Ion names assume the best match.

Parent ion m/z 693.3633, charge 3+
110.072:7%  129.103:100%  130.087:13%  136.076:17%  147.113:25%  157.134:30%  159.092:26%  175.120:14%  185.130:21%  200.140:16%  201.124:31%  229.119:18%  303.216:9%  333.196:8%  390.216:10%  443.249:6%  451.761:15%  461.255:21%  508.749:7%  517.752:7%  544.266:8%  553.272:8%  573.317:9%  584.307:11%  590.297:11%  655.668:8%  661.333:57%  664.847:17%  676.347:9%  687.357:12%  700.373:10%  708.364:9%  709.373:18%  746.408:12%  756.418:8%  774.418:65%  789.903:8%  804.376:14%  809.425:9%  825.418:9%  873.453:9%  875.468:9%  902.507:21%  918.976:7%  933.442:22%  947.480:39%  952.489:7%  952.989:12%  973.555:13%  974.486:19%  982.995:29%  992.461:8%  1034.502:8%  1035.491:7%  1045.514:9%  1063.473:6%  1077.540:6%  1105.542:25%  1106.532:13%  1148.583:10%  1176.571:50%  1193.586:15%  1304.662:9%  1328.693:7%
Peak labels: y1 at 147.113; y2 at 333.196; y3 at 390.216; y4 at 461.255; y5 at 590.297; y6 at 661.333; y7 at 774.418; y8 at 902.507; y8^2 at 451.761; y9 at 973.555; y11^2 at 573.317; y16^2 at 918.976; y17^2 at 947.480; y18^2 at 982.995; y18^3 at 655.668; b2 at 185.130; b8 at 933.442; b9 at 1034.502; b9^2 at 517.752; b10 at 1105.542; b10^2 at 553.272; b11 at 1176.571; b12 at 1304.662; b13^2 at 709.373; b15^2 at 809.425; b17^2 at 873.453; y1-H2O at 129.103; y1-NH3 at 130.087; y7-H2O at 756.418; y8-NH3^2 at 443.249; y18-NH3^2 at 974.486; b9-H2O^2 at 508.749; b10-H2O^2 at 544.266; b13-H2O^2 at 700.373; a2 at 157.134; a10 at 1077.540; a11 at 1148.583; p-H2O^3 at 687.357; internal AK at 200.140; Y immonium at 136.076; W immonium at 159.092
Peptide: LAGQDRYETAAKIAEAGWK, probability 99%
Mods: none; Share of listed intensity explained: 76%; Backbone bonds with an ion: 14 of 18; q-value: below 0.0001; Protein: Cell wall binding repeat 2 (DEACI_2069, A0A8S0WA60); Residues the ladder does not order: Q4-E8

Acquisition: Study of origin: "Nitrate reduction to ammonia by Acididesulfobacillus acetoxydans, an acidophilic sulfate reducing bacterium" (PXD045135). Source organism: Acididesulfobacillus acetoxydans. The sample: strain: DSM 29876; material: cells; medium: anoxic basal medium with glycerol and yeast extract; time: mid-exponential phase; treatment: nitrate as electron acceptor (20 mM nitrate). Digestion enzyme: trypsin. Fragmentation was carried out by HCD, with Orbitrap Exploris 480 as the instrument.